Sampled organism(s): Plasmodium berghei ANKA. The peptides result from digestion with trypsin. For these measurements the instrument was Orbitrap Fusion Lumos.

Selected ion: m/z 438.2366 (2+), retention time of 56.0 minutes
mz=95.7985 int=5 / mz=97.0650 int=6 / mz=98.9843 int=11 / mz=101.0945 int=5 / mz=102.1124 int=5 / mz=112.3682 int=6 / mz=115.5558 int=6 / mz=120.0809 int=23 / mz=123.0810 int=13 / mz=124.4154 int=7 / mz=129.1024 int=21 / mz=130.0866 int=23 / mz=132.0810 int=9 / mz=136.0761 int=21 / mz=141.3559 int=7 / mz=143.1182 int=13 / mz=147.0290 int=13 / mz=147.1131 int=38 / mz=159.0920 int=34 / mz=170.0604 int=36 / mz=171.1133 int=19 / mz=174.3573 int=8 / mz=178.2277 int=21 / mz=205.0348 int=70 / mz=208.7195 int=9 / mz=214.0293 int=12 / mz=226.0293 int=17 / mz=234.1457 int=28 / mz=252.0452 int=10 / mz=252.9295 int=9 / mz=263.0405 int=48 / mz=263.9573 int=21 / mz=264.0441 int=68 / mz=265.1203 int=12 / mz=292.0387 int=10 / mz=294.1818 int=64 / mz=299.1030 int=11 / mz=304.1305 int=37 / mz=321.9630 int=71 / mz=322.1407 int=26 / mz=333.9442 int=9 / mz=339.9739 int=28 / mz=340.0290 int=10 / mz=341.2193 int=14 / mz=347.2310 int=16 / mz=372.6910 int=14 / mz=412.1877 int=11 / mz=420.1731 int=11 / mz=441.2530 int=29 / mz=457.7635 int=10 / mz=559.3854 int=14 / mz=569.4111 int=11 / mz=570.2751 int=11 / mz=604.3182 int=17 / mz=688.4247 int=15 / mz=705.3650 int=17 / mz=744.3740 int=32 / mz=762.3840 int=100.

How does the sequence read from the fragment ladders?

With a charge of 2+, the precursor at m/z 438.2366 amounts to 874.459 Da as a neutral molecule.

The y-ion series, read from the C-terminus, with a start of 19.018 (water plus a proton):
y1 147.1131: +128.0953 = K
y2 294.1818: +147.0687 = F
y3 441.2530: +147.0712 = F
y4 604.3182: +163.0652 = Y
y5 705.3650: +101.0468 = T
y6 762.3840: +57.0190 = G
Interval from the last y ion to the full peptide (MH+): 113.08 = L/I

We match the spectrum to LGTYFFK, calculated mass 874.459 Da. These steps cannot tell L from I.

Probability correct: 0.99
Annotation: [(147.1131, "y1"), (294.1818, "y2"), (441.2530, "y3"), (604.3182, "y4"), (705.3650, "y5"), (762.3840, "y6"), (171.1133, "b2"), (129.1024, "y1-H2O"), (130.0866, "y1-NH3"), (744.3740, "y6-H2O"), (372.6910, "y6-H2O^2"), (143.1182, "a2"), (304.1305, "internal GTY-H2O"), (322.1407, "internal GTY"), (412.1877, "internal TYF"), (120.0809, "Imm-F"), (136.0761, "Imm-Y")]